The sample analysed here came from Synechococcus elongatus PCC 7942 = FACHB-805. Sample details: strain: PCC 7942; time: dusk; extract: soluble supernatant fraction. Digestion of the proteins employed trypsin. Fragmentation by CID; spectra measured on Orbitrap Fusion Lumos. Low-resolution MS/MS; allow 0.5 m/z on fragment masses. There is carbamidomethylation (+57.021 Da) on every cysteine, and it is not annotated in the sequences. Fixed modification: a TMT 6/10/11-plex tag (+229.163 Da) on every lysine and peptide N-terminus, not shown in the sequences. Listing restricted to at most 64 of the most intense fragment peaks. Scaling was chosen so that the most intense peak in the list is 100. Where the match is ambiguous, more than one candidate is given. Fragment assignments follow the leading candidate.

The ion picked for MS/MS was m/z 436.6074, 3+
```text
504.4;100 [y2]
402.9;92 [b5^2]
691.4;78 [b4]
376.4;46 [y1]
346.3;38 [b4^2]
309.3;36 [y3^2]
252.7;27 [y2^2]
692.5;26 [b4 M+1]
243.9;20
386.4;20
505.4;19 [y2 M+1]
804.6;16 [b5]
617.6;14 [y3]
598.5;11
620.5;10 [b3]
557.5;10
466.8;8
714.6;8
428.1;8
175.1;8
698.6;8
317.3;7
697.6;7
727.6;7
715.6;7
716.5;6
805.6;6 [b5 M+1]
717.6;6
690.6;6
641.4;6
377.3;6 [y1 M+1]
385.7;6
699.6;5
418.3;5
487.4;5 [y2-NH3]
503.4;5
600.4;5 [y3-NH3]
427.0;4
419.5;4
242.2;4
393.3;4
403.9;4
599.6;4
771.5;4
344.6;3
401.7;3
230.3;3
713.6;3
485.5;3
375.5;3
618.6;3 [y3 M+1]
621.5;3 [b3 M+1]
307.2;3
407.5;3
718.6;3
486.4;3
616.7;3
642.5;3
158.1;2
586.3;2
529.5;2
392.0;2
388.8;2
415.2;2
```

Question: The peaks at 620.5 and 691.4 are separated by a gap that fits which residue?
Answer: Measured gap 70.9 versus residue mass 71.0: a match to alanine (A).

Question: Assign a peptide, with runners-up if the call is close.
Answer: INYAIQK [0.85]; else LANYLQK [0.10]
Another sequence also explains some of the peaks.

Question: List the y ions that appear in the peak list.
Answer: y1, y2 and y3.

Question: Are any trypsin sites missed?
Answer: Count: 0.

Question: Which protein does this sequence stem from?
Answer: Circadian clock oscillator protein KaiC (kaiC, Q79PF4), residues 130 to 136.